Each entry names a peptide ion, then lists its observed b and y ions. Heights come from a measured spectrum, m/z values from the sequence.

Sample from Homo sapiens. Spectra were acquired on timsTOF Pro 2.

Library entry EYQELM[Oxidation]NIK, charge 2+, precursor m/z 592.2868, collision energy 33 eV
293.11 22 b2
374.24 25 y3
421.17 46 b3
521.28 67 y4
550.21 25 b4
634.36 92 y5
763.40 100 y6
810.33 28 b6
891.46 34 y7
924.38 14 b7
1037.46 16 b8
1054.52 7 y8

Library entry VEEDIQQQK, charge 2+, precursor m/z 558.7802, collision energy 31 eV
229.12 31 b2
403.23 36 y3
473.19 35 b4
531.29 47 y4
644.37 43 y5
714.33 17 b6
759.40 36 y6
842.39 39 b7
888.44 100 y7
1017.48 78 y8

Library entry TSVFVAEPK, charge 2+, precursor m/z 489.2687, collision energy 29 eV
244.17 24 y2
444.25 77 y4
543.31 61 y5
690.38 100 y6
734.37 35 b7
789.45 17 y7
876.48 16 y8

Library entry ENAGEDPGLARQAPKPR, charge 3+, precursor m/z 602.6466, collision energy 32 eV
244.09 59 b2
400.27 21 y3
462.28 33 y8 2+
497.32 38 y4
501.19 15 b5
518.82 48 y9 2+
547.33 54 y10 2+
595.86 48 y11 2+
616.22 48 b6
653.37 32 y12 2+
717.89 51 y13 2+
746.40 51 y14 2+
781.92 100 y15 2+
838.95 56 y16 2+

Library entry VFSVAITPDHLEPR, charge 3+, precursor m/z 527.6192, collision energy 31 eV
247.14 61 b2
272.17 96 y2
326.18 62 y5 2+
334.18 19 b3
383.70 51 y6 2+
401.21 47 y3
432.22 68 y7 2+
482.75 100 y8 2+
504.28 41 b5
514.30 51 y4
539.29 41 y9 2+
574.81 83 y10 2+
624.34 78 y11 2+
651.36 52 y5
741.39 34 y13 2+
766.38 20 y6
863.44 74 y7
964.48 27 y8
1077.57 55 y9
1148.61 35 y10

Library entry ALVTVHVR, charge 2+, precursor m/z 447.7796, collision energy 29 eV
274.19 31 y2
411.25 40 y3
510.31 34 y4
611.36 89 y5
710.43 100 y6
823.51 45 y7

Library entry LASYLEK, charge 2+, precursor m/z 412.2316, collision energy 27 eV
276.16 21 y2
389.24 18 y3
435.22 13 b4
552.30 9 y4
639.33 74 y5
710.37 100 y6

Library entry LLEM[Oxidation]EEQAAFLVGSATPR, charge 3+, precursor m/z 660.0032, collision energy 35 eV
227.18 19 b2
272.17 46 y2
356.22 22 b3
373.22 16 y3
444.26 27 y4
531.29 17 y5
588.31 100 y6
609.34 17 y12 2+
632.30 13 b5
687.38 38 y7
761.34 18 b6
800.46 14 y8
889.40 17 b7
947.53 12 y9
960.43 27 b8
1018.57 4 y10
1031.47 33 b9
1178.54 3 b10
1291.62 6 b11

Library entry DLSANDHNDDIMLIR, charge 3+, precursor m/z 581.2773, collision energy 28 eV
316.15 10 b3
401.29 14 y3
495.26 12 y8 2+
532.33 18 y4
563.79 26 y9 2+
621.30 15 y10 2+
645.41 17 y5
678.32 19 y11 2+
713.84 12 y12 2+
757.36 100 y13 2+
760.44 13 y6
784.36 3 b14 2+
875.47 6 y7
982.39 10 b9
989.51 15 y8
1097.41 21 b10
1126.57 11 y9
1241.59 13 y10

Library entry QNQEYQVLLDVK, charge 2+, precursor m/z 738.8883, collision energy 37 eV
361.21 92 y3
371.17 78 b3
474.29 91 y4
500.21 88 b4
587.38 93 y5
663.27 21 b5
686.44 74 y6
814.50 63 y7
890.40 59 b7
977.57 28 y8
1003.48 44 b8
1106.61 100 y9
1234.67 34 y10

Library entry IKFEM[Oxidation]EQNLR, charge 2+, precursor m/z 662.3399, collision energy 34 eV
288.20 47 y2
389.25 43 b3
402.25 66 y3
530.30 36 y4
659.35 62 y5
665.33 100 b5
794.38 66 b6
806.38 41 y6
935.43 69 y7
1036.48 56 b8
1082.49 77 y8

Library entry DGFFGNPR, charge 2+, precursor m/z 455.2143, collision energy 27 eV
272.17 24 y2
320.12 15 b3
386.21 4 y3
443.24 100 y4
467.19 5 b4
590.30 49 y5
737.37 8 y6
794.39 5 y7

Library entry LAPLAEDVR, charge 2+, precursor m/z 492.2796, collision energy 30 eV
274.19 11 y2
389.21 21 y3
518.26 14 y4
589.29 100 y5
702.38 44 y6
799.43 44 y7
870.47 20 y8